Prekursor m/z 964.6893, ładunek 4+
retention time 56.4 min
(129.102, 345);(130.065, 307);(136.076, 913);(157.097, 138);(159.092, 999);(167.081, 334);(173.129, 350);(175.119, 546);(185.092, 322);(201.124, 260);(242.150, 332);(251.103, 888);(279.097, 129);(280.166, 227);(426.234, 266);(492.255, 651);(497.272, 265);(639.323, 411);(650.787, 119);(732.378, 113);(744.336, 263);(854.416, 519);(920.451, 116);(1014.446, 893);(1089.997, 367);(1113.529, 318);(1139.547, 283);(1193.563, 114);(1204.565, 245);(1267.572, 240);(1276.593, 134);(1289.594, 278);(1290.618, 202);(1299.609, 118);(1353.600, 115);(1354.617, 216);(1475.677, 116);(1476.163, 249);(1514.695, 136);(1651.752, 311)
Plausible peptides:
#1 DYPSLQAMGWEGNEVGSFHVHSGAWVC(cam)SQFPGYR (prob. 90%)
Bond coverage: 14 of 33
Protein match: Beta-crystallin A4 (CRYBA4, P53673)
Location: 125-158
Organism: Homo sapiens
Precursor neutral mass: 3854.728 Da
Stretches of unproven order: D1-Y2, P3-M8, G9-E11, G12-E14, G16-V20, S22-A24, S28-Q29, P31-Y33
Identified fragments:
| m/z | ion |
|---|---|
| 175.119 | y1 |
| 492.255 | y4 |
| 639.323 | y5 |
| 854.416 | y7 |
| 1014.446 | y8 |
| 1113.529 | y9 |
| 1299.609 | y10 |
| 1514.695 | y13 |
| 1651.752 | y14 |
| 1089.997 | y19(2+) |
| 1139.547 | y20(2+) |
| 1289.594 | y23(2+) |
| 1475.677 | y26(2+) |
| 279.097 | b2 |
| 1353.600 | y11-NH3 |
| 251.103 | a2 |
| 129.102 | int. VG-CO |
| 157.097 | int. VG |
| 167.081 | int. PS-H2O |
| 173.129 | int. SL-CO |
| 185.092 | int. PS |
| 201.124 | int. SL |
| 242.150 | int. LQ |
| 426.234 | int. PSLQ |
| 497.272 | int. PSLQA |
| 136.076 | immonium Y |
| 159.092 | immonium W |

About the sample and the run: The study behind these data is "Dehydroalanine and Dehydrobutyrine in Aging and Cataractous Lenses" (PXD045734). Sample: Homo sapiens. Proteolysis was carried out with trypsin. Peptides were fragmented with HCD and the spectra were recorded on Q Exactive.